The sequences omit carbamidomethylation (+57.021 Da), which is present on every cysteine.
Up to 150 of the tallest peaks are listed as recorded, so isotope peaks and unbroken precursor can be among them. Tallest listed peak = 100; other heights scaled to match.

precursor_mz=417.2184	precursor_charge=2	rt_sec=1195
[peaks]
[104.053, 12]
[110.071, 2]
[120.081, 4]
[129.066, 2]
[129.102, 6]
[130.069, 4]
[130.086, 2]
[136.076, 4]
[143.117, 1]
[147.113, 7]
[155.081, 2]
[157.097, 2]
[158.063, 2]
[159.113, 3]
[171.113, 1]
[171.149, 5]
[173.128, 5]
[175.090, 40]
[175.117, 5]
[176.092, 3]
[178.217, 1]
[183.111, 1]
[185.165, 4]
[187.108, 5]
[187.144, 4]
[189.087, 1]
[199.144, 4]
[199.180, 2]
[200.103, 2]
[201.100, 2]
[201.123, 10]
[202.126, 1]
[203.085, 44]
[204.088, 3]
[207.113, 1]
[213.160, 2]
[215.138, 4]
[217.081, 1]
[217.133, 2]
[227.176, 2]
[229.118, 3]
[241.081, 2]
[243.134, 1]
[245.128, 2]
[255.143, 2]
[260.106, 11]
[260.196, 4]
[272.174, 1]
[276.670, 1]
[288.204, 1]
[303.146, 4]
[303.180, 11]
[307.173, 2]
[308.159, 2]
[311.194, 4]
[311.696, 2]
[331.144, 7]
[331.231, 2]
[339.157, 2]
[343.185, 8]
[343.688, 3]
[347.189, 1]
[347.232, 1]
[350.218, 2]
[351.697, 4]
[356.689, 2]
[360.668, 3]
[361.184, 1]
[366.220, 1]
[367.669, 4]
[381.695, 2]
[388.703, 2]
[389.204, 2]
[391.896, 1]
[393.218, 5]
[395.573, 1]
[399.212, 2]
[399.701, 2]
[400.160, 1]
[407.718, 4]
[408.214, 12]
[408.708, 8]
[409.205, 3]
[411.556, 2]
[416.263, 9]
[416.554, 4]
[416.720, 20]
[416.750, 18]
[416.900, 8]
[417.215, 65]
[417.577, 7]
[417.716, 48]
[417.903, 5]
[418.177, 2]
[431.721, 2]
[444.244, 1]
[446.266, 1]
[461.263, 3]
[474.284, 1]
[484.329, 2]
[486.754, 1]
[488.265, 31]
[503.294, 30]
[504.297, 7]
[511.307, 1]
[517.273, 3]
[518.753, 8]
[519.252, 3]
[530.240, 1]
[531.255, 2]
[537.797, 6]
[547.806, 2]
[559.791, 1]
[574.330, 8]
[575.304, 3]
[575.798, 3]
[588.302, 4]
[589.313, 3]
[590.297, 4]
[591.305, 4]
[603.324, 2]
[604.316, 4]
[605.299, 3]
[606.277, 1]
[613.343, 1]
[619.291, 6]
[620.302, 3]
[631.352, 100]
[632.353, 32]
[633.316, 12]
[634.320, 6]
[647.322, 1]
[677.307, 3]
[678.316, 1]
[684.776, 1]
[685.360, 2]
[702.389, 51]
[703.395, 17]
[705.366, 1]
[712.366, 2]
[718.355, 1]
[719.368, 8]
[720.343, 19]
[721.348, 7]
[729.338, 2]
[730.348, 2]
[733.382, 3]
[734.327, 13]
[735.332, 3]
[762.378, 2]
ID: MAGASLGAR
Estimated confidence: 98%
Elemental formula: C33H60N12O11S | Calculated mass: 832.4225 Da | Precursor mass error: -0.3 ppm | Cleavages seen: 6 of 8 | Order not shown by the fragments: S5-L6, G7-A8
What each peak is:
104.053  M immonium
129.066  internal-AG
143.117  internal-LG-28
171.113  internal-LG
173.128  internal-SL-28
175.090  a2
175.117  y1
176.092  a2 M+1
183.111  internal-SL-18
200.103  internal-AGA
201.123  internal-SL
202.126  internal-SL M+1
203.085  b2
204.088  b2 M+1
260.106  b3
303.146  a4
303.180  y3
307.173  y7-18^2
331.144  b4
343.185  y8-17^2
343.688  y8-17^2 M+1
351.697  y8^2
400.160  b5-18
408.214  precursor-18^2
408.708  precursor-17^2
503.294  y5
504.297  y5 M+1
531.255  b6
574.330  y6
613.343  y7-18
631.352  y7
632.353  y7 M+1
685.360  y8-17
702.389  y8
703.395  y8 M+1

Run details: Experimental condition: run type: standard. Fragmented using HCD. No biological sample was used; the peptides were synthesised.